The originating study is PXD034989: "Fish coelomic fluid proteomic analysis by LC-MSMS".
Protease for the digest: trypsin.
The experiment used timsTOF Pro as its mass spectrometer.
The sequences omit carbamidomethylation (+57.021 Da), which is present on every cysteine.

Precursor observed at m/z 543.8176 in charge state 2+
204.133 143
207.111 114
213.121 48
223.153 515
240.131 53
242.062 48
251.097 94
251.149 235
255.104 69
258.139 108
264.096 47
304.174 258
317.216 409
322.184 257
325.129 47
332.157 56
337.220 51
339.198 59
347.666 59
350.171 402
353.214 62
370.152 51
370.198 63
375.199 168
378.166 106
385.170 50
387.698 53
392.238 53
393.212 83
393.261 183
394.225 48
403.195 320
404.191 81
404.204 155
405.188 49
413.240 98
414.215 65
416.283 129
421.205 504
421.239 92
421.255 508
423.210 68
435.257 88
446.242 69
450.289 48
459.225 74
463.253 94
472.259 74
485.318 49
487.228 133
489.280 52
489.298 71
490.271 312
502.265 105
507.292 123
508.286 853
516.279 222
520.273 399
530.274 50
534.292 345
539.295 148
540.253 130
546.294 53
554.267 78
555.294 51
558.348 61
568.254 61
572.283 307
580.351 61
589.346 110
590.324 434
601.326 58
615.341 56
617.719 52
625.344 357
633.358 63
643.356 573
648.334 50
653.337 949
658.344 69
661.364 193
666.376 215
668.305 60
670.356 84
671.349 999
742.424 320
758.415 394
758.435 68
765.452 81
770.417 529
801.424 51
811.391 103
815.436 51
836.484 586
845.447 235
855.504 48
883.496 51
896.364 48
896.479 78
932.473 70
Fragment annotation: y2 +GK = 204.133 | y3 +I = 317.216 | y4 +V = 416.283 | y6 +SY = 666.376 | y7 +V = 765.452 | y8 +A = 836.484 | b2 +HI = 251.149 | b3 +A = 322.184 | b4 +V = 421.255 | b5 +S = 508.286 | b6 +Y = 671.349 | b7 +V = 770.417 | b8 +I = 883.496 | b3-H2O = 304.174 | b5-H2O = 490.271 | b6-H2O = 653.337 | a2 = 223.153 | a4 = 393.261 | a6 = 643.356 | a7 = 742.424 | a8 = 855.504 | int. VSY-H2O = 332.157 | int. VSY = 350.171 | int. AVSY = 421.205 | int. SYVI = 463.253
Shortlist:
#1 HIAVSYVIGK | almost certain
Formula: C51H83N13O13 | Calculated monoisotopic mass: 1085.6233 Da | Mass error: -2.5 ppm | Explained intensity: 54% | Bonds covered: 7 of 9 | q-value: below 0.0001 | Protein: Alpha-2-macroglobulin-like (LOC118936592, A0A8C7WD40) | Protein positions: 349-358 | Stretches of unproven order: H1-I2, G9-K10